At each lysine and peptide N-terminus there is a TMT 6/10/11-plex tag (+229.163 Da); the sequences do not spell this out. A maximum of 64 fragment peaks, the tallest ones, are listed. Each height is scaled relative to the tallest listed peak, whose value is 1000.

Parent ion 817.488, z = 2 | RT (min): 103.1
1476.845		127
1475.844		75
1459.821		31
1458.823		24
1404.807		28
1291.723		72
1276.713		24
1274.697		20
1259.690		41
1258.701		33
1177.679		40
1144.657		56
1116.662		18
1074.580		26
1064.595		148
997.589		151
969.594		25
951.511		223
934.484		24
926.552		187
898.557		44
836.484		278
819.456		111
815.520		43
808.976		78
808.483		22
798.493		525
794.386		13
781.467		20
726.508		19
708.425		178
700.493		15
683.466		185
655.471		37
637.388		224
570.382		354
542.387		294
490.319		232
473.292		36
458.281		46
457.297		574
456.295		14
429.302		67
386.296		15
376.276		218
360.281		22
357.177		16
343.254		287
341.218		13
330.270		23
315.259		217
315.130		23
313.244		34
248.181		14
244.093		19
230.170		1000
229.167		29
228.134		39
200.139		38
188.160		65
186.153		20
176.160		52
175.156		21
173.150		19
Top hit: LNIIDQAFNK
How sure: 0.99
Other possibilities: none close
Chemical formula: C69[13C]8H126N16[15N]2O20
Bond coverage: 9 of 9
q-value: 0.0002
Peak labels: 230.170 = tag ion; 457.297 = b2; 798.493 = b5; 570.382 = b3; 542.387 = a3; 343.254 = b1; 836.484 = y5; 490.319 = y2; 637.388 = y3; 951.511 = y6; 376.276 = y1; 315.259 = a1; 926.552 = b6; 683.466 = b4; 708.425 = y4; 997.589 = b7; 1064.595 = y7; 819.456 = y5-NH3; 808.976 = p-NH3^2; 1291.723 = y9; 429.302 = a2; 1144.657 = b8; 898.557 = a6; 1177.679 = y8; 228.134 = int(NI); 200.139 = int(NI-CO); 655.471 = a4; 473.292 = y2-NH3; 1258.701 = b9; 969.594 = a7; 934.484 = y6-NH3; 315.130 = int(DQA); 808.483 = p-H2O^2; 1274.697 = y9-NH3; 781.467 = b5-NH3; 244.093 = int(DQ); 1116.662 = a8; 357.177 = int(IDQ); 341.218 = int(NII)

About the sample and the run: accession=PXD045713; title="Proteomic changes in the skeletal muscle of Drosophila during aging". The sample was obtained from Drosophila melanogaster. The sample: run type: fraction series; strain: w1118; material: thorax (skeletal muscle), male; mixed conditions: age 1 week and 8 weeks; fraction: 11. The protease here was trypsin. Acquisition: HCD on Orbitrap Fusion.